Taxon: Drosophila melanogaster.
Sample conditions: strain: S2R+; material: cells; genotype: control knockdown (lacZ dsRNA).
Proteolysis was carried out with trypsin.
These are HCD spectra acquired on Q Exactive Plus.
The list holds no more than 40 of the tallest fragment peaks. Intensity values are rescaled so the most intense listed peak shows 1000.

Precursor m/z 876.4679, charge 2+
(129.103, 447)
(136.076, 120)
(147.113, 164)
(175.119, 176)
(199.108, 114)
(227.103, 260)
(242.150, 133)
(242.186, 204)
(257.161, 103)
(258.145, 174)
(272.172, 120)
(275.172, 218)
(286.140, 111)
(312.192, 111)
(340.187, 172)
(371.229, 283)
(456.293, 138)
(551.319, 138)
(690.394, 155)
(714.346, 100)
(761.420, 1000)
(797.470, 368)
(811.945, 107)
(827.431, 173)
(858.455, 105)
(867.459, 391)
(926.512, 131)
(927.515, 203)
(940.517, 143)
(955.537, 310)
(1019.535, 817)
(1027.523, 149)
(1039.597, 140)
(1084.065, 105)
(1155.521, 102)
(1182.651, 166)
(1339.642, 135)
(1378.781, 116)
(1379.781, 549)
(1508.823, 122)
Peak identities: 129.103 y1-H2O, 136.076 immonium Y, 147.113 y1, 257.161 y2-H2O, 258.145 y2-NH3, 275.172 y2, 340.187 internal-PEL, 371.229 y3-NH3, 551.319 y4, 761.420 y12++, 811.945 y13++, 827.431 y6, 867.459 precursor-H2O++, 940.517 y7, 1182.651 y9
Proposed peptide: ETPELNKIFEYIQK, almost certain
Modifications: none
Precursor mass error: +4.0 ppm
Bond coverage: 8 of 13
Protein match: Cullin-associated NEDD8-dissociated protein 1 (Cand1, Q9VKY2)
Observed mass: 1750.921 Da